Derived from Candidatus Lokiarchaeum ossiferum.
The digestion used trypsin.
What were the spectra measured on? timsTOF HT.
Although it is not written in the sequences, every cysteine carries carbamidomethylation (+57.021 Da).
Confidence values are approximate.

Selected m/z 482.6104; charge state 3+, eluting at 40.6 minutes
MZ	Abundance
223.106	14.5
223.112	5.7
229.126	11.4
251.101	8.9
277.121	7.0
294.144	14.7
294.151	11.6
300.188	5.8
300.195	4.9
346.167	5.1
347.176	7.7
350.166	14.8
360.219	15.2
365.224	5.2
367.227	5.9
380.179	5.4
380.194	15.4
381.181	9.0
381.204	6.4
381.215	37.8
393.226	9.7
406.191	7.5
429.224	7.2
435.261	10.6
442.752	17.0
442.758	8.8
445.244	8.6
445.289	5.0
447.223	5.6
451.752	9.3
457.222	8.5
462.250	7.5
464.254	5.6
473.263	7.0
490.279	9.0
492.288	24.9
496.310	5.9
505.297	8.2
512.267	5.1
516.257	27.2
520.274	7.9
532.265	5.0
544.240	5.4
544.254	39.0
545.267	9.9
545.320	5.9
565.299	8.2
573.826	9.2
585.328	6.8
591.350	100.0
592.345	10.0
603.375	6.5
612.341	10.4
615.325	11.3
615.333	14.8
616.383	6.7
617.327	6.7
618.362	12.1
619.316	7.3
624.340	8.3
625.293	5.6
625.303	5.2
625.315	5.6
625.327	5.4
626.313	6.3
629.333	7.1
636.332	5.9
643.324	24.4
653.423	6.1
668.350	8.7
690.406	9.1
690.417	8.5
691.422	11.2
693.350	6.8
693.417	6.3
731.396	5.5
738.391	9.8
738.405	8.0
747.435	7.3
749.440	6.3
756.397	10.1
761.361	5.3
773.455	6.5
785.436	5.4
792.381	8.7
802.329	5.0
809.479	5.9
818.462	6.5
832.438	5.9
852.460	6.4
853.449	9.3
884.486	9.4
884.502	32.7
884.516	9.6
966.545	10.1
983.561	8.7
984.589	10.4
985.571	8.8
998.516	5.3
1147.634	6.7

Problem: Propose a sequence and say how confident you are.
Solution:
1) VLSYVGHVPLYAK: almost certain, 99%

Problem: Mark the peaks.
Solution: b3 at 300.195 | y3 at 381.215 | internal VGHV at 393.226 | y8 2+ at 442.752 | b4-H2O at 445.244 | internal YVGH at 457.222 | y9 2+ at 492.288 | y10-NH3 2+ at 565.299 | y10 2+ at 573.826 | y5 at 591.350 | y11 2+ at 617.327 | y6 at 690.417 | b7-H2O at 738.391 | b7 at 756.397 | y8 at 884.502 | y9-NH3 at 966.545 | y9 at 983.561

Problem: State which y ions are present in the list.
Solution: y3, y5, y6, y8, y9, y10 and y11.

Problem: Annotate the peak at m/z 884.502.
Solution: At m/z 884.502: y8, corresponding to the last 8 residues (GHVPLYAK), charge 1+.

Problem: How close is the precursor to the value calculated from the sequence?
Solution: The theoretical m/z is 482.6099, which gives an error of +1.1 ppm.

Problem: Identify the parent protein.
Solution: Chromosome partition protein Smc (NEF87_004941, A0ABY6HYP9), residues 381 to 393.